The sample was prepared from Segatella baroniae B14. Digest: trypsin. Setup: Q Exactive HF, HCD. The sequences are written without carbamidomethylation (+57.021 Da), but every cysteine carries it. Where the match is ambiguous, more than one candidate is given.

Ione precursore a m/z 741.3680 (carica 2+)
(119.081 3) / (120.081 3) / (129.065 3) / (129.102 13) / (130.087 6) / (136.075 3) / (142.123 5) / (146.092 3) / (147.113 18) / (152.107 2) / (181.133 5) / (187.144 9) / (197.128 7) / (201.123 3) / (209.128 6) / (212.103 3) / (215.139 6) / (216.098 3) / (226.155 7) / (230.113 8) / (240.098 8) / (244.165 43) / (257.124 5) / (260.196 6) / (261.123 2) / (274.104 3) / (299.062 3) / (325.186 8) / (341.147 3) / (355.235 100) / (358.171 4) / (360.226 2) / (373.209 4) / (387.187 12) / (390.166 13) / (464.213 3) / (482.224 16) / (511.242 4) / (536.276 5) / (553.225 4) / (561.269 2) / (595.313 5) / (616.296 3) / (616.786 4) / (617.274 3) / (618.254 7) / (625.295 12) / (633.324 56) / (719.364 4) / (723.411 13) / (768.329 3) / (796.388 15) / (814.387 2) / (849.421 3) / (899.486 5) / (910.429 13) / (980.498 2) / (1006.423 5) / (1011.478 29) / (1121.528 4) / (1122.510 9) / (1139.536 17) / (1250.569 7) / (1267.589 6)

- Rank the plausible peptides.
  LTQQTNYPYEPK, probability 0.99

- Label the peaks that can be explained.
  129.102 is y1-18, 130.087 is y1-17, 136.075 is Imm-Y, 147.113 is y1, 187.144 is a2, 197.128 is b2-18, 212.103 is internal TQ-18, 215.139 is b2, 216.098 is internal TN, 226.155 is y2-18, 230.113 is internal TQ, 244.165 is y2, 257.124 is internal QQ, 261.123 is internal YP, 325.186 is b3-18, 358.171 is internal TQQ, 373.209 is y3, 390.166 is internal PYE, 536.276 is y4, 553.225 is internal YPYE, 561.269 is y9-18(2+), 616.296 is y5-17, 625.295 is y10-18(2+), 633.324 is y5, 796.388 is y6, 910.429 is y7, 1011.478 is y8, 1121.528 is y9-18, 1122.510 is y9-17, 1139.536 is y9, 1250.569 is y10-17, 1267.589 is y10

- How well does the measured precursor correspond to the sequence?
  The error is +1.1 ppm, given a calculated m/z of 741.3672.

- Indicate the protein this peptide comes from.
  Acetyl-CoA carboxylase, biotin carboxylase subunit (PBR_0213, D8DV50), residues 455 to 466.